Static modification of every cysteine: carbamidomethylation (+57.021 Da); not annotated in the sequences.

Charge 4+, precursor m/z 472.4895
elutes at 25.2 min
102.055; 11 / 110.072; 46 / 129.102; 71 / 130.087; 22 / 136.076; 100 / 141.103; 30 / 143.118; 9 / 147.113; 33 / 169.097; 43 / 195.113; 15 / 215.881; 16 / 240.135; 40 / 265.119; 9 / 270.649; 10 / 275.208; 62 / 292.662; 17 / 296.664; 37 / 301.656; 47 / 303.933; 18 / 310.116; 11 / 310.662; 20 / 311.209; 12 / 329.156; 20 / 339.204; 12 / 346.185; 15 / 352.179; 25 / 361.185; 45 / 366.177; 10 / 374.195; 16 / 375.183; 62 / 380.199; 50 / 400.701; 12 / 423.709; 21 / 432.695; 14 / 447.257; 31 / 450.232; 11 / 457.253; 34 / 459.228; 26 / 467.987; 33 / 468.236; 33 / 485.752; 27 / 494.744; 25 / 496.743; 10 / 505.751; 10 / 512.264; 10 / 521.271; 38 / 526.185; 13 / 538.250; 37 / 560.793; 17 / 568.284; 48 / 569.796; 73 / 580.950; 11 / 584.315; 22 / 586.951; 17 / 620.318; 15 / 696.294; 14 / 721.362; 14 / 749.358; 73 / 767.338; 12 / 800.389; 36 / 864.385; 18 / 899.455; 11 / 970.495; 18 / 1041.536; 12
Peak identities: 136.08 (imm. Y), 569.80 (y10(2+)), 129.10 (y1-H2O), 380.20 (y10(3+)), 110.07 (imm. H), 521.27 (y9(2+)), 468.24 (parent-NH3(4+)), 147.11 (y1), 467.99 (parent-H2O(4+)), 130.09 (y1-NH3), 560.79 (y10-H2O(2+)), 721.36 (y13-H2O(2+)), 1041.54 (y9), 102.06 (a1), 512.26 (y9-H2O(2+))
Leading candidate: ENIATYGPQESSHVNLK
Confidence in the match: toss-up, 60%
Observed mass: 1885.929 Da

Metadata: Biological source: Mus musculus. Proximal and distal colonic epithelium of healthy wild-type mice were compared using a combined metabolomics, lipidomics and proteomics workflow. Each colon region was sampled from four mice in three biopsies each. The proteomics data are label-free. Conditions of this sample: genotype: wild type; health: healthy. The digest was prepared with trypsin. Mass spectrometer: Q Exactive HF-X. Fragmentation method: HCD.